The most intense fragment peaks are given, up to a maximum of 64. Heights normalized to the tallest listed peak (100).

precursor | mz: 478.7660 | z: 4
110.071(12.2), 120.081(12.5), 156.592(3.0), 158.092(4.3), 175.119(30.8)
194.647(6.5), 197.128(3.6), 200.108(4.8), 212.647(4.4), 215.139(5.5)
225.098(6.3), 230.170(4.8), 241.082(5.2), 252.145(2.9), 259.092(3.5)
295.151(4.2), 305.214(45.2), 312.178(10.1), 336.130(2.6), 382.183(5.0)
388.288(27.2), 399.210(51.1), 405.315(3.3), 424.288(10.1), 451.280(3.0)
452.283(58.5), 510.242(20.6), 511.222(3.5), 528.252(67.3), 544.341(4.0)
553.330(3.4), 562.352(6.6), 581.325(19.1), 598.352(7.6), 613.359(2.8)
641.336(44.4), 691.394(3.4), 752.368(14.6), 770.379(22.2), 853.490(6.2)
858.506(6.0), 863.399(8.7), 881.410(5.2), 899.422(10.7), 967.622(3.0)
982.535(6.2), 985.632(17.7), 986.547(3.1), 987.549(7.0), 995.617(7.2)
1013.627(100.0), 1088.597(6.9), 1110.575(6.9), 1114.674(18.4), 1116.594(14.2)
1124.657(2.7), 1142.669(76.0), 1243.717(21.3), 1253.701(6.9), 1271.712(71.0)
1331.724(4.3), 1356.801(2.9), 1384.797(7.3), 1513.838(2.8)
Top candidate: (+304.21)-FEK(+304.21)EELESHR
Estimated probability: 99%
Modifications: a TMTpro tag on the N-terminus and a TMTpro tag on K3; Formula: C72[13C]14H136N18[15N]4O26; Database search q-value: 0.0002; Protein: Sodium bicarbonate cotransporter 3 (Slc4a7, Q9R1N3); Species: Rattus norvegicus; Precursor neutral mass: 1911.035 Da; Order not shown by the fragments: none
Annotated peaks: {"175.119": "y1 +R", "312.178": "y2 +H", "156.592": "y2 2+", "399.210": "y3 +S", "200.108": "y3 2+", "528.252": "y4 +E", "641.336": "y5 +L", "770.379": "y6 +E", "899.422": "y7 +E", "1331.724": "y8 +K(+304.21)", "452.283": "b1 +(+304.21)-F", "581.325": "b2 +E", "1013.627": "b3 +K(+304.21)", "1142.669": "b4 +E", "1271.712": "b5 +E", "1384.797": "b6 +L", "1513.838": "b7 +E", "158.092": "y1-NH3", "295.151": "y2-NH3", "382.183": "y3-NH3", "510.242": "y4-H2O", "511.222": "y4-NH3", "752.368": "y6-H2O", "881.410": "y7-H2O", "995.617": "b3-H2O", "1124.657": "b4-H2O", "1253.701": "b5-H2O", "424.288": "a1", "553.330": "a2", "985.632": "a3", "1114.674": "a4", "1243.717": "a5", "1356.801": "a6", "225.098": "int SH", "241.082": "int EE-H2O", "259.092": "int EE", "544.341": "int EK(+304.21)-H2O", "562.352": "int EK(+304.21)", "691.394": "int EK(+304.21)E", "110.071": "Imm-H", "120.081": "Imm-F", "305.214": "cleaved tag"}

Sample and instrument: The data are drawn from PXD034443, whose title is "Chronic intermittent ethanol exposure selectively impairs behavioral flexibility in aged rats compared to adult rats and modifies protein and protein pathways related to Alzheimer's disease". Biological source: Rattus norvegicus. The sample: material: hippocampus; time: young adult (8 weeks old at start); tmt mix: ethanol gavage and water gavage rats; fraction: 22. Digestion of the proteins employed trypsin. Run on Q Exactive HF.